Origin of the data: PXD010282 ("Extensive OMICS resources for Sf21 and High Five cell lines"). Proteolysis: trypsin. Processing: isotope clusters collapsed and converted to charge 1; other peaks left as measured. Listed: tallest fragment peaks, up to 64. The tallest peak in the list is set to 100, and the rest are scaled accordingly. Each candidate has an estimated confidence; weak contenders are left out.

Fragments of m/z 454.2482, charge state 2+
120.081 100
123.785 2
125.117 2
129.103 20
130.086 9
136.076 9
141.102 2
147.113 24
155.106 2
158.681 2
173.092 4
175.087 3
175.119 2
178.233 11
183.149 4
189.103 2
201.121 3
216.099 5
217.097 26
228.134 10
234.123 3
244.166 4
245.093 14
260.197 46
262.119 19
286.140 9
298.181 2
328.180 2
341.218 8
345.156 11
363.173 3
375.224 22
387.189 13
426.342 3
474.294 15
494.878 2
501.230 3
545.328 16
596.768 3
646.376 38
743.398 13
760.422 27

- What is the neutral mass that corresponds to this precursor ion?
  906.482 Da, which is the difference m/z − 1.00728 multiplied by 2.

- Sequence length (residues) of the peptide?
  The peptide is 8 residues long.

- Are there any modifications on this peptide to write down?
  No.

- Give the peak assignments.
  147.11 (y1); 260.20 (y2); 375.22 (y3); 474.29 (y4); 545.33 (y5); 646.38 (y6); 760.42 (y7); 262.12 (b2); 129.10 (y1-H2O); 130.09 (y1-NH3); 743.40 (y7-NH3); 245.09 (b2-NH3); 345.16 (b3-H2O); 234.12 (a2); 173.09 (internal TA); 216.10 (internal NT); 286.14 (internal AVD); 387.19 (internal TAVD); 120.08 (immonium F)

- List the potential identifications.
  1) FNTAVDIK	99%